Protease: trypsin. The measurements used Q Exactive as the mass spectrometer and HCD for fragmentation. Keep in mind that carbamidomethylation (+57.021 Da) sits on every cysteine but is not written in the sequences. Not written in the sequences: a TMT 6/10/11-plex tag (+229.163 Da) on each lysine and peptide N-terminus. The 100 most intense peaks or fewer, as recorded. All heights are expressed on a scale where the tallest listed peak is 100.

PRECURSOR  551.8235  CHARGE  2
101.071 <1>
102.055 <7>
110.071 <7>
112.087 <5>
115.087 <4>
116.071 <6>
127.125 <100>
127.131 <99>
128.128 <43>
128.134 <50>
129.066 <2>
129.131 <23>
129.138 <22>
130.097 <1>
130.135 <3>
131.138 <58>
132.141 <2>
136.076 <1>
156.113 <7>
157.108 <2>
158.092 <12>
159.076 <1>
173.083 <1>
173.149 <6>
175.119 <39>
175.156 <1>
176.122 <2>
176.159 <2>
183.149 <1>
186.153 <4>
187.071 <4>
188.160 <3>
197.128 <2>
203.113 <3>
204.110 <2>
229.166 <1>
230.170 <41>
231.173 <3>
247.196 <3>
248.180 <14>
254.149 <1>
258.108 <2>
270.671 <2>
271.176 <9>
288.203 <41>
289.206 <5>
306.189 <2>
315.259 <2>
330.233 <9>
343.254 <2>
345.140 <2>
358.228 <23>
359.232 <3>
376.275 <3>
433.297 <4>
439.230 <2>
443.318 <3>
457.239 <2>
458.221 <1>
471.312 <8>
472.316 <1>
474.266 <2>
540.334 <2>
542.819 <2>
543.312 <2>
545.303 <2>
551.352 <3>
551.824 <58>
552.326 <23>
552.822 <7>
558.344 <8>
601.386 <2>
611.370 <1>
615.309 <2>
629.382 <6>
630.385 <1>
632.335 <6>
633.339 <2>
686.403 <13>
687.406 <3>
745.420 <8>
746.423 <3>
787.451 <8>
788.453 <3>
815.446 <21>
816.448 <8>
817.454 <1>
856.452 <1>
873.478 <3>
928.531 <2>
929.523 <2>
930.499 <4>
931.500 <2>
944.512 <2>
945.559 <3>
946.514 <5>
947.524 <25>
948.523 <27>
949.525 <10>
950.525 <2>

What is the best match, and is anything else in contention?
{"QISAGELR": "near certain, 99%"}

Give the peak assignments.
127.125	tag reporter
127.131	tag reporter
131.138	tag reporter
551.824	p++
128.134	tag reporter
128.128	tag reporter
230.170	cleaved tag
288.203	y2
175.119	y1
129.131	tag reporter
358.228	b1
552.326	p++ M+1
129.138	tag reporter
815.446	b6
686.403	b5
158.092	y1-NH3
271.176	y2-NH3
330.233	a1
471.312	b2
787.451	a6
745.420	y7
816.448	b6 M+1
558.344	b3
102.055	imm E
552.822	p++ M+2
629.382	b4
632.335	y6
112.087	imm R-NH3
289.206	y2 M+1
187.071	int GE
130.135	tag reporter
687.406	b5 M+1
359.232	b1 M+1
788.453	a6 M+1
443.318	a2
746.423	y7 M+1
231.173	cleaved tag M+1
928.531	b7
176.122	y1 M+1
543.312	p-NH3++
132.141	tag reporter M+1
258.108	int AGE
474.266	y4
633.339	y6 M+1
345.140	int SAGE
540.334	b3-H2O
457.239	y4-NH3
545.303	y5
129.066	int AG
542.819	p-H2O++
157.108	y1-H2O
601.386	a4
615.309	y6-NH3
472.316	b2 M+1
817.454	b6 M+2
611.370	b4-H2O
159.076	int SA
101.071	imm Q
630.385	b4 M+1

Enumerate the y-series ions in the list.
y1, y2, y4, y5, y6 and y7.